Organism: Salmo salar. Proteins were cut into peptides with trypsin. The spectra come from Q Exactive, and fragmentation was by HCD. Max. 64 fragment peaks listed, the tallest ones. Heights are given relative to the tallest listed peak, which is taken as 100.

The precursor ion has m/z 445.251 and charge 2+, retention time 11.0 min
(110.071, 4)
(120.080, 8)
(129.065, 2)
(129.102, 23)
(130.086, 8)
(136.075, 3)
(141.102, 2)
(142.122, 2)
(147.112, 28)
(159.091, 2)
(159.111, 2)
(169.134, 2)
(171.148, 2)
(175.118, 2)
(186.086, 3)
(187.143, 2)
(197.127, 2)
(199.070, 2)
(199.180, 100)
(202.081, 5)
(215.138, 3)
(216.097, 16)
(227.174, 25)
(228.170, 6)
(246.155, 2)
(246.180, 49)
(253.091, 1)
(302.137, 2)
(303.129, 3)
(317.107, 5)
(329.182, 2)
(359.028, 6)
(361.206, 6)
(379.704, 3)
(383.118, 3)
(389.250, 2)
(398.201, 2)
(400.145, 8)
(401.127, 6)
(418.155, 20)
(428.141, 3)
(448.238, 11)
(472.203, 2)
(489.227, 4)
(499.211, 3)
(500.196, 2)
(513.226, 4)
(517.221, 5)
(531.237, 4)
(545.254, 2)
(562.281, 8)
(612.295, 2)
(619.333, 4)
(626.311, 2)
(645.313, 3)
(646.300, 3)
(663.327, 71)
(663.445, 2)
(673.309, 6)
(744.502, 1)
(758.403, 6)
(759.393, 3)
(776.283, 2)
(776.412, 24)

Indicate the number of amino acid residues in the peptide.
8 residues in total.

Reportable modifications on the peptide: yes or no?
No, nothing to report.

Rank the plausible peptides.
ILTNSDVK [firm, 99%]

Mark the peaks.
199.180 a2
663.327 y6
246.180 y2
147.112 y1
227.174 b2
776.412 y7
129.102 y1-H2O
418.155 TNSD internal
216.097 TN internal
448.238 y4
130.086 y1-NH3
562.281 y5
758.403 y7-H2O
361.206 y3
228.170 y2-H2O
202.081 NS internal
317.107 NSD internal
646.300 y6-NH3
645.313 y6-H2O
379.704 y7-H2O++
215.138 LT internal
303.129 TNS internal
545.254 y5-NH3
187.143 LT-CO internal
197.127 LT-H2O internal
626.311 b6-H2O
329.182 LTN internal